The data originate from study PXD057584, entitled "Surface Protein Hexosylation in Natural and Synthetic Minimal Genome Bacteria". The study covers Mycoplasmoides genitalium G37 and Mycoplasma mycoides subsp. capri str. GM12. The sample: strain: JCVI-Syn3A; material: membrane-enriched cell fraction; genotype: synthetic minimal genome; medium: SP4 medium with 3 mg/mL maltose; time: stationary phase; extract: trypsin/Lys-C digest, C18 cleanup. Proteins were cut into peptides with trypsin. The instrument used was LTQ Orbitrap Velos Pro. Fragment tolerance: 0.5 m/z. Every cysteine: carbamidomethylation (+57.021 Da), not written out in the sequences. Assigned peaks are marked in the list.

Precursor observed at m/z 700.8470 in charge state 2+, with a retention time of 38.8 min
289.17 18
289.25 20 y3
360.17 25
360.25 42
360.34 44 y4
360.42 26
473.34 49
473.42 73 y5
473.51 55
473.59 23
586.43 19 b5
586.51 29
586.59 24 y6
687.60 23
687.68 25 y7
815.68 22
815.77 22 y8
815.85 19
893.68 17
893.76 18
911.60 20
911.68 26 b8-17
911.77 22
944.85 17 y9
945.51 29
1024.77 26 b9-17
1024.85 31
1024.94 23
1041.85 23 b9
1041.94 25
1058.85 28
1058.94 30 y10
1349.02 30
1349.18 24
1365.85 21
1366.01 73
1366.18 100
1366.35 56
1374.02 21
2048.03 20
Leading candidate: NNNNEQTIIAGGR
ID confidence: 99%
Calculated monoisotopic mass: 1399.6804 Da
Precursor error: -0.7 ppm
Share of listed intensity explained: 28%
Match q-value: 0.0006
Precursor neutral mass: 1399.679 Da
Cleavage: one end was not made by the enzyme